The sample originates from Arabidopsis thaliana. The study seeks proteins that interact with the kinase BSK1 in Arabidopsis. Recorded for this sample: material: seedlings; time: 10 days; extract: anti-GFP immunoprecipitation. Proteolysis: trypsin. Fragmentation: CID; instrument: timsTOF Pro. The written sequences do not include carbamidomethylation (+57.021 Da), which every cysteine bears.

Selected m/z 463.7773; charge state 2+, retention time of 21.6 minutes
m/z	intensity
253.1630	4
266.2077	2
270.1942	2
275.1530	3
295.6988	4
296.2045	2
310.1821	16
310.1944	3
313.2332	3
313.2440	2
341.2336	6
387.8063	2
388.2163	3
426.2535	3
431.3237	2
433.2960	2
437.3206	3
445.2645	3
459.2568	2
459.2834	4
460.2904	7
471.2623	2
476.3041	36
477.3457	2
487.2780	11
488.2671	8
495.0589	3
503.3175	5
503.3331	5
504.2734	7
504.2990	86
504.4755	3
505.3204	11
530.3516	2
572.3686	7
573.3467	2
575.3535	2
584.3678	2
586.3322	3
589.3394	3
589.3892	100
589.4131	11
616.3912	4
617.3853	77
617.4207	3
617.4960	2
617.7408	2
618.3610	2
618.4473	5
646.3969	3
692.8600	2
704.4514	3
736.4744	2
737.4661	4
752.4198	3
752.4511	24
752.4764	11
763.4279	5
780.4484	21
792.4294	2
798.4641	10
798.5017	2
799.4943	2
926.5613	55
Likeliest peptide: RLAYIYK [0.80]
Precursor neutral mass: 925.540 Da
Fragment matches: y2 (310.1821), y4 (586.3322), b2 (270.1942), b3 (341.2336), b4 (504.2990), b5 (617.3853), b6 (780.4484), b4-NH3 (487.2780), b6-NH3 (763.4279), a4 (476.3041), a5 (589.3892), a6 (752.4511), precursor (926.5613)